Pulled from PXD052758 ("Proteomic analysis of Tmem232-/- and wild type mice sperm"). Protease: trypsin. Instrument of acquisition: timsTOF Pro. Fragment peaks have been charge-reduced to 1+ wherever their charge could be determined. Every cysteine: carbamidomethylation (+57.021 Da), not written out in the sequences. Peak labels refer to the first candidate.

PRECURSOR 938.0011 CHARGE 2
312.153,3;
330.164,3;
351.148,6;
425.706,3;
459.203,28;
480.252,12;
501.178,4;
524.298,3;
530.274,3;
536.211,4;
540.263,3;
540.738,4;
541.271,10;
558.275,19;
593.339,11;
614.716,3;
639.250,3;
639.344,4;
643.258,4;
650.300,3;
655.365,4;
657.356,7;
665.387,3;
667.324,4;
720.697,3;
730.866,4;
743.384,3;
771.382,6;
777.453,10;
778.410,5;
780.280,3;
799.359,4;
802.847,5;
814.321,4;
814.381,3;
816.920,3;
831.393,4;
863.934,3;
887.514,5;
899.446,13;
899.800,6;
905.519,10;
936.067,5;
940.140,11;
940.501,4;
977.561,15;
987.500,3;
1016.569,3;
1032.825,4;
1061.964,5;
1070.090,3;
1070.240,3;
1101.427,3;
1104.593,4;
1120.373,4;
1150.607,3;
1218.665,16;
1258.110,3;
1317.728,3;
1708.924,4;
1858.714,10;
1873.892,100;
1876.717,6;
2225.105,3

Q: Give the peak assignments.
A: {"480.252": "y4", "593.339": "y5", "777.453": "y7", "905.519": "y8", "1218.665": "y11", "1317.728": "y12", "330.164": "b3", "459.203": "b4", "558.275": "b5", "657.356": "b6", "771.382": "b7", "899.446": "b8", "887.514": "y8-H2O", "312.153": "b3-H2O", "540.263": "b5-H2O", "639.344": "b6-H2O"}

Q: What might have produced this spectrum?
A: ESLEVVNQAQLALSFAR - near certain, 99%

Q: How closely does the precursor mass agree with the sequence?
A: The m/z calculates to 938.0022, so the error is -1.1 ppm.